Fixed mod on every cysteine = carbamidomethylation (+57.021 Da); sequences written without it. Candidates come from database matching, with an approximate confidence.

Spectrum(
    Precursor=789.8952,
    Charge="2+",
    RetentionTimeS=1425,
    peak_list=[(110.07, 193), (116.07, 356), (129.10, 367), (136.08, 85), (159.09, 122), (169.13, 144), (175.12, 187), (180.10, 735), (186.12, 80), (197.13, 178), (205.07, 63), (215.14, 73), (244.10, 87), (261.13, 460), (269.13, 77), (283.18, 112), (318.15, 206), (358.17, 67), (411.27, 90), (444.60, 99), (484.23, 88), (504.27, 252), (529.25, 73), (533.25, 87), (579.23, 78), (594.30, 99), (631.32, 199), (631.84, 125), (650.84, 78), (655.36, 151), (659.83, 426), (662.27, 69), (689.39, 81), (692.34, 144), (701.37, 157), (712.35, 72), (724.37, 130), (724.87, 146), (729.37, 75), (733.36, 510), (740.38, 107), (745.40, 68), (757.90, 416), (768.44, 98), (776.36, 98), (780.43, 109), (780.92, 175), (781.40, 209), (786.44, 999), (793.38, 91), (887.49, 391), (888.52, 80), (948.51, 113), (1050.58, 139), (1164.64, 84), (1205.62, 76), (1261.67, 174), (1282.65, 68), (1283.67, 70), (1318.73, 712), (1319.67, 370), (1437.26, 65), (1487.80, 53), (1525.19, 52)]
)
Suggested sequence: IM(ox)GPNYTPGKKEDL (very strong, 99%)
Formula: C69H111N17O23S | Calculated monoisotopic mass: 1577.7759 Da | Precursor mass error: -0.1 ppm | Bond coverage: 8 of 13 | Source protein: Elongation factor 2 (EEF2, P13639) | Organism: Homo sapiens
Identified fragments:
136.08: Y immonium
197.13: b2-CH4SO
261.13: b2
269.13: internal GPN
283.18: internal PGK
318.15: b3
358.17: y3-H2O
411.27: internal PGKK
504.27: y4
529.25: b5
631.32: y11^2
650.84: y12-H2O^2
659.83: y12^2
689.39: y6
733.36: y13^2
757.90: p-CH4SO^2
786.44: y7
887.49: y8

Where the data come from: Sampled organism(s): Homo sapiens. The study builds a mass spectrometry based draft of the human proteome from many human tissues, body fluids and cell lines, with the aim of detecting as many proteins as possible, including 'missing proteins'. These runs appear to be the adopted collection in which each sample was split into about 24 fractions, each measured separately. MS/MS fragmentation: HCD.